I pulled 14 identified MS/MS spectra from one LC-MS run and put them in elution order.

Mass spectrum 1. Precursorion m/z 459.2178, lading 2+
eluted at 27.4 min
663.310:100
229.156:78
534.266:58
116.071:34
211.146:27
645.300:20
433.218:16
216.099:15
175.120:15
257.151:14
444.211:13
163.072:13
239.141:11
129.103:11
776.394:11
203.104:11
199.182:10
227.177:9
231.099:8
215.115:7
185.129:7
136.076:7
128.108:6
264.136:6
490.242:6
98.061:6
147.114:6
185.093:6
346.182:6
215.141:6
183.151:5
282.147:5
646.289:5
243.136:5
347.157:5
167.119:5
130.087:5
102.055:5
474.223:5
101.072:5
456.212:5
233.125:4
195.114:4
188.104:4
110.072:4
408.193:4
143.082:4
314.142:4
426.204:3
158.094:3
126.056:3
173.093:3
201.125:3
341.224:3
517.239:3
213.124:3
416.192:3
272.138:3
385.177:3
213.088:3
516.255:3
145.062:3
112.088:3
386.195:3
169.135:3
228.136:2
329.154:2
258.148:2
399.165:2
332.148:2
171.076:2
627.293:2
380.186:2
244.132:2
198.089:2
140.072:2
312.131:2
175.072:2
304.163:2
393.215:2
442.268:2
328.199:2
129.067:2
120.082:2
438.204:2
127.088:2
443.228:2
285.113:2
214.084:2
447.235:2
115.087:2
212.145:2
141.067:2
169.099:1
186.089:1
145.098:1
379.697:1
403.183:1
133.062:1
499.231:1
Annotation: 163.072 (y2), 347.157 (y4), 444.211 (y5), 231.099 (b2), 332.148 (b3), 403.183 (b4), 474.223 (b5), 145.062 (y2-H2O), 426.204 (y5-H2O), 213.088 (b2-H2O), 385.177 (b4-H2O), 456.212 (b5-H2O), 203.104 (a2), 102.055 (Imm-E)
Ranking:
1. TETAAPPSSG | 90%
Backbone bonds with an ion: 6 of 9

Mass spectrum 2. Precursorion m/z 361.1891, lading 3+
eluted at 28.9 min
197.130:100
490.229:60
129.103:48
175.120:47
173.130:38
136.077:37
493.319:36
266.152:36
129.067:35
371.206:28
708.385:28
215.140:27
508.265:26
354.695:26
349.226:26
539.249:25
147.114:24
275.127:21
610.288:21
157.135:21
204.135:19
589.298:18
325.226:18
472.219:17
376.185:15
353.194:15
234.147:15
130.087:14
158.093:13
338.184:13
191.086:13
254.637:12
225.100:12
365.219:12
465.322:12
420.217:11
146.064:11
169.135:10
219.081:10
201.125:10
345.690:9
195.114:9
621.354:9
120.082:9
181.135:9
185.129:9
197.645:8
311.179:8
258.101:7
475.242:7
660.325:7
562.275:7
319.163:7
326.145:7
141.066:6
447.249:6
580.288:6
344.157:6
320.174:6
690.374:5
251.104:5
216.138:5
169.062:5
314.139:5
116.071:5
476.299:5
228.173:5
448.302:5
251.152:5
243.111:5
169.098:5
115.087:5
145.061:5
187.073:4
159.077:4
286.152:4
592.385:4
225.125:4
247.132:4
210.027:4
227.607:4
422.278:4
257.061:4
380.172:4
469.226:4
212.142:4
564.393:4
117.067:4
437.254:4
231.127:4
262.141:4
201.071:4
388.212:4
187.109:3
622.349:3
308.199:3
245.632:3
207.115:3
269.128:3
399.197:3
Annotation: 147.114 (y1), 234.147 (y2), 371.206 (y3), 508.265 (y4), 254.637 (y4^2+), 621.354 (y5), 311.179 (y5^2+), 708.385 (y6), 354.695 (y6^2+), 420.217 (y7^2+), 129.103 (y1-H2O), 130.087 (y1-NH3), 216.138 (y2-H2O), 353.194 (y3-H2O), 245.632 (y4-H2O^2+), 690.374 (y6-H2O), 345.690 (y6-H2O^2+), 225.125 (b2-H2O), 215.140 (a2), 320.174 (internal SLH-H2O), 338.184 (internal SLH), 388.212 (internal LHH), 469.226 (internal MSLH), 475.242 (internal SLHH)
Ranking:
1. EIMSLHHSK | 99%
Backbone bonds with an ion: 7 of 8
Probable second peptide in the scan: KVPPAVEGER [z=3] - 175.120 (y1), 228.173 (b2), 325.226 (b3), 422.278 (b4), 490.229 (y4), 493.319 (b5), 589.298 (y5), 592.385 (b6)

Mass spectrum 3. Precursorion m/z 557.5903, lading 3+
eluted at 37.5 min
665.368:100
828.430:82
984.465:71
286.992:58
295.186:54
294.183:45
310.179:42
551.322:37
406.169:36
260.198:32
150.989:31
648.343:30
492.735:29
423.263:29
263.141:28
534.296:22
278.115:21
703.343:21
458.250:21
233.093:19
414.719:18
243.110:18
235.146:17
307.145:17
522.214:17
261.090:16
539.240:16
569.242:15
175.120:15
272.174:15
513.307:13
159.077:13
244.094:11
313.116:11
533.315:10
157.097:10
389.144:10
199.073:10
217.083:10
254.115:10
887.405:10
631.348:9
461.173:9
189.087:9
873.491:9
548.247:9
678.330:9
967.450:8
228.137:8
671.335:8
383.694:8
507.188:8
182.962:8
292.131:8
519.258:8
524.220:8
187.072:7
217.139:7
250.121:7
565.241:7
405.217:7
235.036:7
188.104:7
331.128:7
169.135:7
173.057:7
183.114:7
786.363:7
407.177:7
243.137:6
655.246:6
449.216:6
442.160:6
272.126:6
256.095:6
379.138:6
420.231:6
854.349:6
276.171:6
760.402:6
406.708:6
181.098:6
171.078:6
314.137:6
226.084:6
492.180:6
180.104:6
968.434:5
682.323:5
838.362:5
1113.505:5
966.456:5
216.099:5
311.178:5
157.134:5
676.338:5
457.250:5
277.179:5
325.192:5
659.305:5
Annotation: 307.145 (y2), 420.231 (y3), 671.335 (y5), 786.363 (y6), 887.405 (y7), 984.465 (y8), 492.735 (y8^2+), 1113.505 (y9), 228.137 (b3), 966.456 (y8-H2O), 967.450 (y8-NH3), 548.247 (y9-H2O^2+)
Ranking:
1. AGVGDASEPTDNHLC[+57.0215]K | 90%
Backbone bonds with an ion: 8 of 15

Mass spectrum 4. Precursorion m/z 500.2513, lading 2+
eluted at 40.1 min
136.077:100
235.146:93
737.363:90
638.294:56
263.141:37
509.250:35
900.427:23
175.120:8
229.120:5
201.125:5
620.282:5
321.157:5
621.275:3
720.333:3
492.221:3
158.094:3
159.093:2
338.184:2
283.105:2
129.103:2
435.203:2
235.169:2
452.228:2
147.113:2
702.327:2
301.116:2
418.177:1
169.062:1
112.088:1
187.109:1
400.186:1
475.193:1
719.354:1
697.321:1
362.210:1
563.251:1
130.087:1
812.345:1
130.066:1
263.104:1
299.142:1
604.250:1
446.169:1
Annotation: 175.120 (y1), 338.184 (y2), 452.228 (y3), 509.250 (y4), 638.294 (y5), 737.363 (y6), 900.427 (y7), 263.141 (b2), 362.210 (b3), 158.094 (y1-NH3), 321.157 (y2-NH3), 435.203 (y3-NH3), 492.221 (y4-NH3), 620.282 (y5-H2O), 719.354 (y6-H2O), 720.333 (y6-NH3), 235.146 (a2), 201.125 (internal VE-CO), 229.120 (internal VE), 283.105 (internal EGN-H2O), 301.116 (internal EGN), 400.186 (internal VEGN), 112.088 (Imm-R-NH3), 136.077 (Imm-Y)
Ranking:
1. VYVEGNYR | 99%
Backbone bonds with an ion: 7 of 7

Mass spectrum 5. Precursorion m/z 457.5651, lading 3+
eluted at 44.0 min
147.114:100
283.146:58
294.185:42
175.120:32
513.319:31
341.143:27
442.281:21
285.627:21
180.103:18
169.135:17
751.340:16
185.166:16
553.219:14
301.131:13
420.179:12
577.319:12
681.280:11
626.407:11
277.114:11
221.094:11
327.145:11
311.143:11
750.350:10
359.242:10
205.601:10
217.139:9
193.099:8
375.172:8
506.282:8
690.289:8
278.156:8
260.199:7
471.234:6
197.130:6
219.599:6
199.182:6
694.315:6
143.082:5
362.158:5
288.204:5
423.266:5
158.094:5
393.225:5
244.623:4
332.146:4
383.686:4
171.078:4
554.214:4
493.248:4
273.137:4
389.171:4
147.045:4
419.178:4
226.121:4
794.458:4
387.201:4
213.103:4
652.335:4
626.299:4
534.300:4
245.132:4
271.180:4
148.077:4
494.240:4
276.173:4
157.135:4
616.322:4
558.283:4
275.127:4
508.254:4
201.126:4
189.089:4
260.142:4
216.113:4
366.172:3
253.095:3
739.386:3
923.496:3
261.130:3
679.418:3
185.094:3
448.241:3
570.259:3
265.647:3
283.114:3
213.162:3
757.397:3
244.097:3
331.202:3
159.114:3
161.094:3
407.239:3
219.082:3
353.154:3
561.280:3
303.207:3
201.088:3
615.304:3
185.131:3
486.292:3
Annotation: 175.120 (y1), 288.204 (y2), 359.242 (y3), 506.282 (y4), 577.319 (y5), 301.131 (b2), 219.599 (b3^2+), 553.219 (b4), 277.114 (b4^2+), 681.280 (b5), 341.143 (b5^2+), 158.094 (y1-NH3), 271.180 (y2-NH3), 442.281 (y4-CH4SO), 245.132 (y4-NH3^2+), 513.319 (y5-CH4SO), 626.407 (y6-CH4SO), 420.179 (b3-H2O), 389.171 (b6-NH3^2+), 273.137 (a2), 494.240 (internal HDQL)
Ranking:
1. HYHDQLAM[+15.9949]ALR | 90%
Backbone bonds with an ion: 9 of 10

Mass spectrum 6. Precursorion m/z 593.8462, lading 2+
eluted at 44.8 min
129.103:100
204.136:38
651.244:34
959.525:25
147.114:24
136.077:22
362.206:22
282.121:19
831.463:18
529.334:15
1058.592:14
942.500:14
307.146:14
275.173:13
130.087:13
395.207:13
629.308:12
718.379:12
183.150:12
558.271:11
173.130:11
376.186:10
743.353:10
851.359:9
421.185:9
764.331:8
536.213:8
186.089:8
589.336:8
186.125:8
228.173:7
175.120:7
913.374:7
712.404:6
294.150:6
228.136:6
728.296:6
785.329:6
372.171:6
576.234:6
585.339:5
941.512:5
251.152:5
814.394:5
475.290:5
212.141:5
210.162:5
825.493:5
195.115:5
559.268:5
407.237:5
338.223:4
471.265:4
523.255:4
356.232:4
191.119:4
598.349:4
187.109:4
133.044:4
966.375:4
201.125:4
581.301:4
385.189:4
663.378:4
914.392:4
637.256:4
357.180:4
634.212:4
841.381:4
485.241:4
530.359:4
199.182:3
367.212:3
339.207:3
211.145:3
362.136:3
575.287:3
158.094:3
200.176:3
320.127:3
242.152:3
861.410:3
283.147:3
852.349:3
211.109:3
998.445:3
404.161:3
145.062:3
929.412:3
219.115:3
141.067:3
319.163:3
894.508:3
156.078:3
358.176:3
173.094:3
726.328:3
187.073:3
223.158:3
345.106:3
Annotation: 147.114 (y1), 204.136 (y2), 275.173 (y3), 362.206 (y4), 475.290 (y5), 589.336 (y6), 718.379 (y7), 831.463 (y8), 959.525 (y9), 1058.592 (y10), 228.173 (b2), 356.232 (b3), 712.404 (b6), 825.493 (b7), 129.103 (y1-H2O), 130.087 (y1-NH3), 186.125 (y2-H2O), 187.109 (y2-NH3), 941.512 (y9-H2O), 942.500 (y9-NH3), 210.162 (b2-H2O), 211.145 (b2-NH3), 338.223 (b3-H2O), 339.207 (b3-NH3), 894.508 (b8-H2O), 200.176 (a2), 585.339 (precursor-NH3^2+), 357.180 (internal LEN), 485.241 (internal QLEN)
Ranking:
1. KVQLENISAGK | 99%
Backbone bonds with an ion: 10 of 10
Probable second peptide in the scan: SGHLYANADSIDDNC[+57.0215]K [z=3] - 145.062 (b2), 282.121 (b3), 307.146 (y2), 395.207 (b4), 536.213 (y4), 558.271 (b5), 629.308 (b6), 651.244 (y5), 743.353 (b7), 764.331 (y6), 814.394 (b8), 851.359 (y7), 929.412 (b9)

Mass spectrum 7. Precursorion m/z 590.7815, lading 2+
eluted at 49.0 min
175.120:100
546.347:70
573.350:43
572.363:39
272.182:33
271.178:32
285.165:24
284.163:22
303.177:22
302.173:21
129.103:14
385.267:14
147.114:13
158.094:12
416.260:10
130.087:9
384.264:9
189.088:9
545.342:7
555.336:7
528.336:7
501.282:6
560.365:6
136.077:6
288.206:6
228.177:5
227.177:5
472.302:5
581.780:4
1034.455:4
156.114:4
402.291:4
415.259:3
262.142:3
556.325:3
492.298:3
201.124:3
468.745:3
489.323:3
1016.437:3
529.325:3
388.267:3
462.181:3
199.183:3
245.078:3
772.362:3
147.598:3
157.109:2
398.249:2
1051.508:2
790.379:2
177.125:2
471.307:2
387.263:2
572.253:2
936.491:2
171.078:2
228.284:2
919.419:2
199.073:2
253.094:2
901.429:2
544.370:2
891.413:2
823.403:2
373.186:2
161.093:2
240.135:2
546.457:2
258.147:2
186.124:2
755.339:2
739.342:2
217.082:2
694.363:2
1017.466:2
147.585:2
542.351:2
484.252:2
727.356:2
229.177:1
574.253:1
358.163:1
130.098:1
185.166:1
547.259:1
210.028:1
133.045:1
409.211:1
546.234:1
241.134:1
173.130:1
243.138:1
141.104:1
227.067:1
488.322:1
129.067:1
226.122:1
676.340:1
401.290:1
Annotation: 147.114 (y1), 262.142 (y2), 409.211 (y3), 694.363 (y5), 823.403 (y6), 936.491 (y7), 468.745 (y7^2+), 1051.508 (y8), 245.078 (b2), 358.163 (b3), 772.362 (b6), 919.419 (b7), 1034.455 (b8), 129.103 (y1-H2O), 130.087 (y1-NH3), 676.340 (y5-H2O), 227.067 (b2-H2O), 755.339 (b6-NH3), 901.429 (b7-H2O), 1016.437 (b8-H2O), 217.082 (a2), 581.780 (precursor-H2O^2+)
Ranking:
1. EDLEREFDK | 90%
Backbone bonds with an ion: 7 of 8

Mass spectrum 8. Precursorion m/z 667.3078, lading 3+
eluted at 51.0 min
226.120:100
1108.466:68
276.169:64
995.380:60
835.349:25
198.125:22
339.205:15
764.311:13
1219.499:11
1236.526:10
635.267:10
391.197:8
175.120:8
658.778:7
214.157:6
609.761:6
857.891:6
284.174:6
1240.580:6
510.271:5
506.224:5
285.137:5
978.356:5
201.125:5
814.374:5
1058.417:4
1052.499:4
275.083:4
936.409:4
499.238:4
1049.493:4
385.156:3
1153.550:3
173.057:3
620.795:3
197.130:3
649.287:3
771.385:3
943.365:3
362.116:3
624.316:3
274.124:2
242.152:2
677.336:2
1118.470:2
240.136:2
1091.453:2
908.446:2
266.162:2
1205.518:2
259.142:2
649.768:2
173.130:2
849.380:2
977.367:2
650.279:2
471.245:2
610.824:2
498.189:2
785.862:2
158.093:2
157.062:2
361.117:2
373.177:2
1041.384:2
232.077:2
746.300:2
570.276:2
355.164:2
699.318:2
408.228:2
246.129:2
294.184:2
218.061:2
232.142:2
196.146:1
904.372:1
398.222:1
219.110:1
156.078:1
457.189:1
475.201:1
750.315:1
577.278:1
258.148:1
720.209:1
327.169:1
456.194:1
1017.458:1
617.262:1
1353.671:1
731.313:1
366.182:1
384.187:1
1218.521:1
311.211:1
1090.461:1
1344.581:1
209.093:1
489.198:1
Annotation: 284.174 (y2), 510.271 (y4), 624.316 (y5), 771.385 (y6), 908.446 (y7), 1052.499 (y9), 1153.550 (y10), 577.278 (y10^2+), 1240.580 (y11), 620.795 (y11^2+), 1353.671 (y12), 677.336 (y12^2+), 785.862 (y14^2+), 814.374 (y15^2+), 857.891 (y16^2+), 173.057 (b2), 373.177 (b4), 266.162 (y2-H2O), 849.380 (y16-NH3^2+), 355.164 (b4-H2O), 258.148 (a3)
Ranking:
1. GDLSGGC[+57.0215]LSTGSHFNPEHK | 90%
Backbone bonds with an ion: 13 of 18

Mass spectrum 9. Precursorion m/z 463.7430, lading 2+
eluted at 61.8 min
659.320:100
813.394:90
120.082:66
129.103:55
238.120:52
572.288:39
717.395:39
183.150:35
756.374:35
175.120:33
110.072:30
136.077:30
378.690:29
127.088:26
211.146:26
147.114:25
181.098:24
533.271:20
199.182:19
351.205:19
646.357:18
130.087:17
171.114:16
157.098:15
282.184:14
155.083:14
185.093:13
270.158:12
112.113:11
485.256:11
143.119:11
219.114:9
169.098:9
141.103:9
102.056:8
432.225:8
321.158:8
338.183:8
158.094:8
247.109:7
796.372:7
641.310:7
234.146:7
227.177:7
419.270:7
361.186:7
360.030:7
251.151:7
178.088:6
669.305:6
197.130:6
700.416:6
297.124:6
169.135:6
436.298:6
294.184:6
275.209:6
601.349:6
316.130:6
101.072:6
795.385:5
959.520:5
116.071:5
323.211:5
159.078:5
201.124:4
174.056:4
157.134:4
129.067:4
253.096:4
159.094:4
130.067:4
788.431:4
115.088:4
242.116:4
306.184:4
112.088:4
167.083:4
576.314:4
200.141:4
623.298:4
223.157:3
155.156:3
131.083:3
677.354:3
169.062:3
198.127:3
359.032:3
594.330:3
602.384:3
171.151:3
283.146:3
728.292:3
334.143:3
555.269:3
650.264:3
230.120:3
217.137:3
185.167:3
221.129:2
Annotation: 175.120 (y1), 338.183 (y2), 485.256 (y3), 572.288 (y4), 659.320 (y5), 756.374 (y6), 378.690 (y6^2+), 813.394 (y7), 171.114 (b2), 158.094 (y1-NH3), 321.158 (y2-NH3), 641.310 (y5-H2O), 795.385 (y7-H2O), 796.372 (y7-NH3), 143.119 (a2), 242.116 (internal GPS), 112.088 (Imm-R-NH3), 120.082 (Imm-F), 136.077 (Imm-Y)
Ranking:
1. IGPSSFYR | 99%
Backbone bonds with an ion: 7 of 7

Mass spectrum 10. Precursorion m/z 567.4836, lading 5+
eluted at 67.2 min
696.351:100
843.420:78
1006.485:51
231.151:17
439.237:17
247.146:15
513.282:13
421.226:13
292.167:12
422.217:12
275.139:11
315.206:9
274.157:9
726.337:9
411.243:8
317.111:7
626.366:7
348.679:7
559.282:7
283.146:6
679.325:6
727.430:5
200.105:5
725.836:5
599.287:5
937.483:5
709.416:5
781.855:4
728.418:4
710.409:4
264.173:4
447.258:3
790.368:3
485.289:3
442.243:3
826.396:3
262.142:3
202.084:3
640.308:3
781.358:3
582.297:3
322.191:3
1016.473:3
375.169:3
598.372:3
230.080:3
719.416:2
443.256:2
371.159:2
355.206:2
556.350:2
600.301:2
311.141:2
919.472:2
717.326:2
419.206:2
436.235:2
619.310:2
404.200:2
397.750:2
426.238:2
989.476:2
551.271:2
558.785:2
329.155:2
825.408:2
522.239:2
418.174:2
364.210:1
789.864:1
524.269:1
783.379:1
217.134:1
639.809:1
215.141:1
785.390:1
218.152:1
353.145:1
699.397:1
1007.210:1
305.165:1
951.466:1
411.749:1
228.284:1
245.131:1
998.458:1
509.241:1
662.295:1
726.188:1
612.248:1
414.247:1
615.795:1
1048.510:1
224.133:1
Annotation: 262.142 (y2), 447.258 (y4), 224.133 (y4^2+), 619.310 (y6), 582.297 (y11^2+), 639.809 (y12^2+), 725.836 (y14^2+), 789.864 (y15^2+), 329.155 (b3), 442.243 (b4), 513.282 (b5), 626.366 (b6), 364.210 (b7^2+), 717.326 (y14-NH3^2+), 781.358 (y15-NH3^2+), 355.206 (b7-H2O^2+), 411.749 (b8-H2O^2+), 414.247 (a4), 485.289 (a5), 598.372 (a6), 726.337 (y14^2+ iso1), 781.855 (y15-NH3^2+ iso1)
Ranking:
1. RDGLALTLSNDVQGDDGRPAYGDGKDK | 90%
Backbone bonds with an ion: 12 of 26
Probable second peptide in the scan: KYFPYNFR [z=2] - 292.167 (b2), 322.191 (y2), 436.235 (y3), 439.237 (b3), 696.351 (y5), 843.420 (y6), 1006.485 (y7)

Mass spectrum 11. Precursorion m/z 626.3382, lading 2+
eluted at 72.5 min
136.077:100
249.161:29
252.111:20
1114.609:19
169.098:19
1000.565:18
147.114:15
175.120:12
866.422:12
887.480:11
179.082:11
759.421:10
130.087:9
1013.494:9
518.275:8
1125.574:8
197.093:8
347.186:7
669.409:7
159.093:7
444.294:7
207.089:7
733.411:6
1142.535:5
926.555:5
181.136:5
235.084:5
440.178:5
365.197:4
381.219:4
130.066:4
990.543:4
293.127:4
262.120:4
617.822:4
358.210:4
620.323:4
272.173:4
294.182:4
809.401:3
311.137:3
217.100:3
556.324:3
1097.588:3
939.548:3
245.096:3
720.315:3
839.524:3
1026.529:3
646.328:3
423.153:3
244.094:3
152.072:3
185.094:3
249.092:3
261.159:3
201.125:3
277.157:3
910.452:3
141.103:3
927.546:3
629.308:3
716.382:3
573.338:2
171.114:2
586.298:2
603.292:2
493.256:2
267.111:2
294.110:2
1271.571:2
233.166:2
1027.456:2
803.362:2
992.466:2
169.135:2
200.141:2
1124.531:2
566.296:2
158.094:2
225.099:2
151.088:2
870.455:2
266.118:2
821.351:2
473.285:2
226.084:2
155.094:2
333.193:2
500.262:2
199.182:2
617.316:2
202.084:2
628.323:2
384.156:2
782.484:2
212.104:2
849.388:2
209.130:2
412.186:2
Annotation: 175.120 (y1), 444.294 (y4), 573.338 (y5), 759.421 (y6), 887.480 (y7), 1000.565 (y8), 1114.609 (y9), 252.111 (b2), 365.197 (b3), 493.256 (b4), 158.094 (y1-NH3), 870.455 (y7-NH3), 1097.588 (y9-NH3), 235.084 (b2-NH3), 347.186 (b3-H2O), 617.822 (precursor-NH3^2+), 159.093 (Imm-W)
Ranking:
1. HNLQWEGLVR | 99%
Backbone bonds with an ion: 7 of 9

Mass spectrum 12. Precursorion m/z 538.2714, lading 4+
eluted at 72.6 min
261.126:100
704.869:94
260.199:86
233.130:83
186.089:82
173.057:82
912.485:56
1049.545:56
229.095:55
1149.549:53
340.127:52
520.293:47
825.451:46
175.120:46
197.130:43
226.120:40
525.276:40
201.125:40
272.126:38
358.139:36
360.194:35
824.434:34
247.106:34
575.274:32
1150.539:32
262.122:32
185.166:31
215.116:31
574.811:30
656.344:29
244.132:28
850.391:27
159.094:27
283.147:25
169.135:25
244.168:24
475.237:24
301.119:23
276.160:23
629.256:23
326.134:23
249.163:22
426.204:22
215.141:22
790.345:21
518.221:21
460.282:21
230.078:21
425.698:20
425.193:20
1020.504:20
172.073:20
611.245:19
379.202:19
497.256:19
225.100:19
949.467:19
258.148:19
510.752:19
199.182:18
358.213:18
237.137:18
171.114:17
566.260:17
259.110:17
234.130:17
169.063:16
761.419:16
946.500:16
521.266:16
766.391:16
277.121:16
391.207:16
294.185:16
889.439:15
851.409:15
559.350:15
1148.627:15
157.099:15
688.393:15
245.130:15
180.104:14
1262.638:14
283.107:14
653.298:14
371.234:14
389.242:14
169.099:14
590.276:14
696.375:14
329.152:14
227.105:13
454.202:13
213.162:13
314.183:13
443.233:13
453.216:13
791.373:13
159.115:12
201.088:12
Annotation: 260.199 (y2), 389.242 (y3), 460.282 (y4), 559.350 (y5), 688.393 (y6), 825.451 (y7), 912.485 (y8), 1049.545 (y9), 525.276 (y9^2+), 574.811 (y10^2+), 656.344 (y11^2+), 704.869 (y12^2+), 761.419 (y13^2+), 173.057 (b2), 272.126 (b3), 329.152 (b4), 629.256 (b7), 371.234 (y3-H2O), 611.245 (b7-H2O), 244.132 (a3), 230.078 (internal GDG), 301.119 (internal DGQ), 358.139 (internal GDGQ), 360.194 (internal PYV), 497.256 (internal PYVH)
Ranking:
1. DGVGDGQIPYVHSHEVAEIK | 99%
Backbone bonds with an ion: 15 of 19

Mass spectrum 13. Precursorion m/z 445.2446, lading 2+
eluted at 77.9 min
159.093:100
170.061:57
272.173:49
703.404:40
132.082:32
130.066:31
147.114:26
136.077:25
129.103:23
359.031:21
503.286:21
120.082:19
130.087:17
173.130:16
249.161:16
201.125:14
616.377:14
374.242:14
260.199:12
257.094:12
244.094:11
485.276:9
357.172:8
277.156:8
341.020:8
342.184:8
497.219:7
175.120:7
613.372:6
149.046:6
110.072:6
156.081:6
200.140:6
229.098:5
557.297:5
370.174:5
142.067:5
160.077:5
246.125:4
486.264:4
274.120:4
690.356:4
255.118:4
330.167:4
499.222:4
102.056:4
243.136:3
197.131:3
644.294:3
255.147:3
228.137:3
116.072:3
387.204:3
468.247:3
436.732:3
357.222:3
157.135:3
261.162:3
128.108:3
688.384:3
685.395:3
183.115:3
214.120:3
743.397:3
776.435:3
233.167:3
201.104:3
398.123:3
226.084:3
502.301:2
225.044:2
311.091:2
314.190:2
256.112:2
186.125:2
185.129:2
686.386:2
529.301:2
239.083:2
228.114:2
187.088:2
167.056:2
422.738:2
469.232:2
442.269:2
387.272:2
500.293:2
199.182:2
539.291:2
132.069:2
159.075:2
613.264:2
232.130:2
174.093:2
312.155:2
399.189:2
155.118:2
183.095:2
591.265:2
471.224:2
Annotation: 147.114 (y1), 260.199 (y2), 374.242 (y3), 503.286 (y4), 616.377 (y5), 703.404 (y6), 274.120 (b2), 387.204 (b3), 129.103 (y1-H2O), 130.087 (y1-NH3), 485.276 (y4-H2O), 486.264 (y4-NH3), 685.395 (y6-H2O), 256.112 (b2-H2O), 613.264 (b5-NH3), 246.125 (a2), 436.732 (precursor-NH3^2+), 312.155 (internal SIE-H2O), 330.167 (internal SIE), 102.056 (Imm-E), 159.093 (Imm-W)
Ranking:
1. WSIENLK | 99%
Backbone bonds with an ion: 6 of 6

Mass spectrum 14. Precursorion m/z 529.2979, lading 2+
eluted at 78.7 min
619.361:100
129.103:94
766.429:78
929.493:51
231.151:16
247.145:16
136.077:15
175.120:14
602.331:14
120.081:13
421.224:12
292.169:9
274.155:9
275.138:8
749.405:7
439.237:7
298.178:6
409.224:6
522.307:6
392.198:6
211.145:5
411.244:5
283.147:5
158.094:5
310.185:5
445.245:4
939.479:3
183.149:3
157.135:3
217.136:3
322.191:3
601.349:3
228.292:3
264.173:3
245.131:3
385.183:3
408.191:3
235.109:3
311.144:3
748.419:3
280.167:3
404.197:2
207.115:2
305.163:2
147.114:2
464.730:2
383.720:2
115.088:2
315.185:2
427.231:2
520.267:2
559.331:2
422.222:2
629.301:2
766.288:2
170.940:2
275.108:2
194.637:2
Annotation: 175.120 (y1), 322.191 (y2), 409.224 (y3), 522.307 (y4), 619.361 (y5), 310.185 (y5^2+), 766.429 (y6), 383.720 (y6^2+), 929.493 (y7), 292.169 (b2), 439.237 (b3), 158.094 (y1-NH3), 305.163 (y2-NH3), 392.198 (y3-NH3), 601.349 (y5-H2O), 602.331 (y5-NH3), 748.419 (y6-H2O), 749.405 (y6-NH3), 274.155 (b2-H2O), 275.138 (b2-NH3), 421.224 (b3-H2O), 264.173 (a2), 411.244 (a3), 183.149 (internal PL-CO), 207.115 (internal SF-CO), 211.145 (internal PL), 217.136 (internal FP-CO), 235.109 (internal SF), 245.131 (internal FP), 280.167 (internal PLS-H2O), 283.147 (internal YF-CO), 298.178 (internal PLS), 311.144 (internal YF), 445.245 (internal FPLS), 120.081 (Imm-F), 136.077 (Imm-Y)
Ranking:
1. KYFPLSFR | 99%
Backbone bonds with an ion: 7 of 7

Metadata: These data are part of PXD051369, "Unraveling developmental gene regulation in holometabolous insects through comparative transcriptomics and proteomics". The sample was sourced from Bombyx mori. The sample: material: whole animal; time: egg, freshly laid (white); stage: egg. enzyme=trypsin. Instrument = Orbitrap Exploris 480; fragmentation = HCD.